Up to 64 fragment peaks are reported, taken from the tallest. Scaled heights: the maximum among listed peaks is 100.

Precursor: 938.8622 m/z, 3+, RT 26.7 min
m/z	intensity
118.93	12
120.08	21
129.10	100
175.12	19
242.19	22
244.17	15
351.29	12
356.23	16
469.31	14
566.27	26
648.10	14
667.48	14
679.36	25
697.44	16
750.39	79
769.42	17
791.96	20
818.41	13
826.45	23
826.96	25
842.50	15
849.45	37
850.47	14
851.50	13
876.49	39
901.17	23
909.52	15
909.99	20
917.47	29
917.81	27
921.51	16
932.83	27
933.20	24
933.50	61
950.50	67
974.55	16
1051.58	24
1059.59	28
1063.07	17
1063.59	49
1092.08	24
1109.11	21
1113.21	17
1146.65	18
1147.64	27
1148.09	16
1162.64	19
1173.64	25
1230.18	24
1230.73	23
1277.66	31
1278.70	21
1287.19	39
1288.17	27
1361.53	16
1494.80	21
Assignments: none made
Best candidate: no reliable match
Precursor neutral mass: 2813.565 Da

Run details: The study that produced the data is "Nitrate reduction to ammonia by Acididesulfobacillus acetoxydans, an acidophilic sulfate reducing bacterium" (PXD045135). Origin (species): Acididesulfobacillus acetoxydans. Sample details: strain: DSM 29876; material: cells; medium: anoxic basal medium with glycerol and yeast extract; time: mid-exponential phase; treatment: sulfate as electron acceptor (20 mM sulfate). Protein cleavage by trypsin. Acquired on Orbitrap Exploris 480 with HCD.